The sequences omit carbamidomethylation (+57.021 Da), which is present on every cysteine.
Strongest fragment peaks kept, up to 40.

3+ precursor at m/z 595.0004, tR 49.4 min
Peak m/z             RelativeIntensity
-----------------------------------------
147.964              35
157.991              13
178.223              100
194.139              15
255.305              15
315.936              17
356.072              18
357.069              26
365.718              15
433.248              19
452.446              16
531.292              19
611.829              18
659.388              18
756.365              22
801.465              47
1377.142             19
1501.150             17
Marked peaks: 801.465: y7, 756.365: b5, 531.292: y4, 659.388: y5, 365.718: y6²⁺
Proposed peptides: {"K[+114.0429]QQQEILAAKPWTK": "probable"}
PTMs: a diglycine remnant of ubiquitin on K1 | Elemental formula: C80H131N23O23 | Calculated monoisotopic mass: 1781.9788 Da | Mass error: +0.3 ppm | Intensity explained: 27% | Protein: COP9 signalosome complex subunit 5 (COPS5, Q92905) | Residues: 34-47

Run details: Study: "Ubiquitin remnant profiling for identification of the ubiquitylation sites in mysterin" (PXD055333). Organism(s): Homo sapiens. Sample conditions: strain: HEK293T; material: cells; extract: K-ε-GG ubiquitin remnant peptide enrichment. Digestion was done with trypsin. Which instrument and fragmentation? Orbitrap Fusion Lumos and HCD.